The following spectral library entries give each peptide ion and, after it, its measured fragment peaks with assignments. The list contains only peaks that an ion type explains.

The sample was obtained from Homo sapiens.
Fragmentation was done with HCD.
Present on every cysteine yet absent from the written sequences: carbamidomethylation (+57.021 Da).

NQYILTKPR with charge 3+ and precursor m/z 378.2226
136.076 28 imm. Y
175.120 16 y1
187.144 5 int(LT-CO)
199.181 19 int(IL-CO)
200.638 3 y3++
212.140 3 int(TK-H2O)
215.140 6 int(LT)
226.084 8 b2-NH3
227.176 7 int(IL)
230.151 7 int(TK)
243.109 8 b2
249.161 31 int(YI-CO)
251.162 17 y4++
254.161 3 y2-H2O
255.146 6 y2-NH3
272.172 61 y2
277.155 10 int(YI)
298.699 5 y5-H2O++
307.704 67 y5++
355.240 8 y6-H2O++
364.246 58 y6++
400.268 28 y3
406.174 4 b3
445.778 13 y7++
483.306 3 y4-H2O
500.804 6 y8-H2O++
501.316 100 y4
596.391 3 y5-H2O
614.401 69 y5
727.485 12 y6
How sure: 99%

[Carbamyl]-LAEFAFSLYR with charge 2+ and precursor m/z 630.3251
136.076 39 imm. Y
157.097 100 b1
158.091 17 y1-NH3
173.093 9 int(AE-CO)
173.129 10 int(SL-CO)
175.119 51 y1
183.114 8 int(SL-H2O)
191.118 19 int(FA-CO)
200.141 2 a2
201.087 31 int(AE)
201.124 8 int(SL)
207.114 2 int(FS-CO)
219.113 21 int(FA)
228.134 62 b2
235.109 8 int(FS)
249.124 9 int(EF-CO)
249.158 10 int(LY-CO)
259.110 2 int(EF-H2O)
277.121 5 int(EF)
277.154 2 int(LY)
288.135 9 int(AFS-H2O)
306.146 13 int(AFS)
321.156 30 y2-NH3
330.143 3 int(AEF-H2O)
338.182 11 y2
348.154 12 int(AEF)
357.176 16 b3
366.181 6 int(FAF)
434.242 7 y3-NH3
451.268 8 y3
504.249 3 b4
521.275 3 y4-NH3
538.300 18 y4
667.361 2 y5-H2O
668.345 5 y5-NH3
685.363 23 y5
756.404 32 y6
903.477 26 y7
1014.502 2 y8-H2O
1032.518 10 y8
1103.553 10 y9
How sure: 99%

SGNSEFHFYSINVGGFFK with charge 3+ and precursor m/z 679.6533
110.072 21 imm. H
117.066 19 a2
120.081 64 imm. F
129.102 21 y1-H2O
130.086 8 y1-NH3
136.076 24 imm. Y
145.060 20 b2
147.113 15 y1
173.128 11 int(SI-CO)
186.123 13 int(NV-CO)
201.123 11 int(SI)
202.082 8 int(NS)
214.118 8 int(NV)
228.134 3 int(IN)
241.092 4 b3-H2O
257.141 13 int(FH-CO)
259.102 6 b3
262.118 17 int(GGF)
276.171 8 y2-H2O
283.144 7 int(FY-CO)
285.134 35 int(FH)
294.181 36 y2
311.138 3 int(FY)
346.136 4 b4
409.186 4 int(GGFF)
432.203 11 int(FHF)
441.250 11 y3
498.270 19 y4
501.209 7 int(SEFH)
555.292 100 y5
654.357 34 y6
699.852 3 y12-NH3++
708.368 6 y12++
741.302 3 b7-H2O
742.280 3 b7-NH3
751.377 15 y7-NH3
759.306 8 b7
768.403 60 y7
864.460 2 y8-NH3
889.347 3 b8-NH3
968.519 26 y9
1051.432 2 b9-H2O
1069.445 7 b9
1131.580 22 y10
1138.451 13 b10-H2O
1156.470 9 b10
1278.636 16 y11
How sure: 99%